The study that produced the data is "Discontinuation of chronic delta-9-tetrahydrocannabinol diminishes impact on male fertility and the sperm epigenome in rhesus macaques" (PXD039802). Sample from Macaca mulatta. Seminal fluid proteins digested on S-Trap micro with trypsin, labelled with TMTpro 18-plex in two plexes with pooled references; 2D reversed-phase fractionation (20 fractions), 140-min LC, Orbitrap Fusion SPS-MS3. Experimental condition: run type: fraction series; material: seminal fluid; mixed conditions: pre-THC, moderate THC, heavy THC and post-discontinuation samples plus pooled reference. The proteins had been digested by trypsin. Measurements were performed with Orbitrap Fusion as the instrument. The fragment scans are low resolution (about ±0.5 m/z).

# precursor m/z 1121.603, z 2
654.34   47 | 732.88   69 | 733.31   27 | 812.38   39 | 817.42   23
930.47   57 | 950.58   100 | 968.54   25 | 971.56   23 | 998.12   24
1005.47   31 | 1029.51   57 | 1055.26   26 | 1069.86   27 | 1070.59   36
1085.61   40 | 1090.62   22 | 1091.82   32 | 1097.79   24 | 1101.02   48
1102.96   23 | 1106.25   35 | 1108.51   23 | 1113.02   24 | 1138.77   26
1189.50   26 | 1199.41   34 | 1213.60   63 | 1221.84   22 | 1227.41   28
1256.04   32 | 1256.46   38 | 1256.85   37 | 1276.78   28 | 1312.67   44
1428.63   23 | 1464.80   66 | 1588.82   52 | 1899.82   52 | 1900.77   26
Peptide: [+304.2071]-AYDYLVQNTSFANK[+304.2071], probability 0.90
PTMs: a TMTpro tag on the N-terminus and a TMTpro tag on K14
Monoisotopic mass: 2241.1927 Da
Explained intensity: 27%
Bond coverage: 6 of 13
Neutral mass: 2241.191 Da
Assigned peaks:
mz,ion
654.34,b3
817.42,b4
930.47,b5
971.56,y6
1029.51,b6
1085.61,y7
1213.60,y8
1312.67,y9
1588.82,y11